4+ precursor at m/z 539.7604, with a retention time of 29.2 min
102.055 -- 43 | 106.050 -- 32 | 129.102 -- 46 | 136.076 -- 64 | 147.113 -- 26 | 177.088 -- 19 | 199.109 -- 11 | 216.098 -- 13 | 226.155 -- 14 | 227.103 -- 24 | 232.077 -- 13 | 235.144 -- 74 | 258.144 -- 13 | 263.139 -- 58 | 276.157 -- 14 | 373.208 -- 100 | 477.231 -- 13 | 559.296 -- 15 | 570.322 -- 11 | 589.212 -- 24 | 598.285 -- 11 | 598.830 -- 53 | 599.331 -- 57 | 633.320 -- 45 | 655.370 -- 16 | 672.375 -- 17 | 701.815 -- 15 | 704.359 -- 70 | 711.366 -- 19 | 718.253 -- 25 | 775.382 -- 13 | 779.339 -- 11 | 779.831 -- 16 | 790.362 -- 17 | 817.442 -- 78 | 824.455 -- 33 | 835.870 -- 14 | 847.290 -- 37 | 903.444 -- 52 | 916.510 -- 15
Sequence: KDDDDEEIGGPKEELIPEK, probability 99%
PTMs: none
Bonds covered: 10 of 18
From protein: N-alpha-acetyltransferase 15, NatA auxiliary subunit (NAA15, Q9BXJ9)
Measured neutral mass: 2155.012 Da
Peak assignments: y3 at 373.208 | y11++ iso1 at 599.331 | y11++ at 598.830 | y1-H2O at 129.102 | E immonium at 102.055 | b7 at 847.290 | y1 at 147.113 | b6 at 718.253 | b5 at 589.212 | b2-NH3 at 227.103 | y13-NH3++ at 711.366 | y12++ at 655.370 | y2 at 276.157 | b15++ at 835.870 | y2-H2O at 258.144 | y10++ at 570.322 | b14++ at 779.339

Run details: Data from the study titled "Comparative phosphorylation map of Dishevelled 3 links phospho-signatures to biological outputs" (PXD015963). The material is from Homo sapiens. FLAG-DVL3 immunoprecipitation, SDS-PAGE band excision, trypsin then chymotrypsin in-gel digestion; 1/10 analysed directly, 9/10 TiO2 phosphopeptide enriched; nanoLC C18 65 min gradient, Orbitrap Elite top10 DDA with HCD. The sample: strain: HEK293T; material: cells, anti-FLAG immunoprecipitate (DVL3 gel band); genotype: FLAG-DVL3 overexpression; treatment: CK2α co-expression; extract: TiO2 phosphopeptide enrichment. Protein digestion was performed with trypsin. Data were collected with HCD fragmentation on LTQ Orbitrap Elite.